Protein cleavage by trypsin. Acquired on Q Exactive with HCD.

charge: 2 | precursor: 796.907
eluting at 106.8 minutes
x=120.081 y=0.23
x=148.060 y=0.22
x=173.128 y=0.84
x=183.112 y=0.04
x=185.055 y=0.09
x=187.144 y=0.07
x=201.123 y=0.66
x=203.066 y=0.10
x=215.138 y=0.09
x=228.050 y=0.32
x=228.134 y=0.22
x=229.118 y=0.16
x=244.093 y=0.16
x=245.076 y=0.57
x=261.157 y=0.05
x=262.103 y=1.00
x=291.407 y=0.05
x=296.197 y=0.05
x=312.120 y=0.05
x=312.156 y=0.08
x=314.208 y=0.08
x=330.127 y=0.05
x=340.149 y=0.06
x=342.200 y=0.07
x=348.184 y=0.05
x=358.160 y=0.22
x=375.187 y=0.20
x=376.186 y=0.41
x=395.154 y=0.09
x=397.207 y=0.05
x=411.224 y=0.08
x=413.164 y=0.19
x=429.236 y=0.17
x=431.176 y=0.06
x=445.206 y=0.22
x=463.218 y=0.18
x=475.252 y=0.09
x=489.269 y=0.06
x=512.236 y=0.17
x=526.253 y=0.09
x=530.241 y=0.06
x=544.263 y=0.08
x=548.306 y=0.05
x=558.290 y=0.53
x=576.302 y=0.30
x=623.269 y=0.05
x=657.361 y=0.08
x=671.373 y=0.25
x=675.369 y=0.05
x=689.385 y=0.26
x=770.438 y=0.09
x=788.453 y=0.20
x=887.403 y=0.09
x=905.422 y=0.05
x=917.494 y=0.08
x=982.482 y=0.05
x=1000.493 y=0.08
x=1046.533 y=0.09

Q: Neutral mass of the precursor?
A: 1591.799 Da, which is the difference m/z − 1.00728 multiplied by 2.

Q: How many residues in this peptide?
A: The peptide is 14 residues long.

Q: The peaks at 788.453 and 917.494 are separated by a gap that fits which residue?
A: With a residue mass of 129.043, glutamate (E) matches the gap of 129.041.

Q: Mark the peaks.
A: {"y1 +E": 148.060, "y2 +N": 262.103, "y3 +L": 375.187, "b2 +SL": 201.123, "b3 +I": 314.208, "b4 +D": 429.236, "b5 +F": 576.302, "b6 +L": 689.385, "b7 +V": 788.453, "b8 +E": 917.494, "b9 +E": 1046.533, "y2-H2O": 244.093, "y2-NH3": 245.076, "y3-NH3": 358.160, "y5-NH3": 530.241, "y8-NH3": 887.403, "b2-H2O": 183.112, "b3-H2O": 296.197, "b4-H2O": 411.224, "b5-H2O": 558.290, "b6-H2O": 671.373, "b7-H2O": 770.438, "a2": 173.128, "a5": 548.306, "int TL-CO": 187.144, "int TL": 215.138, "int LN": 228.134, "int ID": 229.118, "int FL": 261.157, "int EEA-H2O": 312.120, "int EEA": 330.127, "int LID": 342.200, "int IDF": 376.186, "int EEAT": 431.176, "int DFLV": 475.252, "int LIDF": 489.269, "Imm-F": 120.081}

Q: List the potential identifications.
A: SLIDFLVEEATLNE
How sure: 99%

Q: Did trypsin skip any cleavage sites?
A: There are none.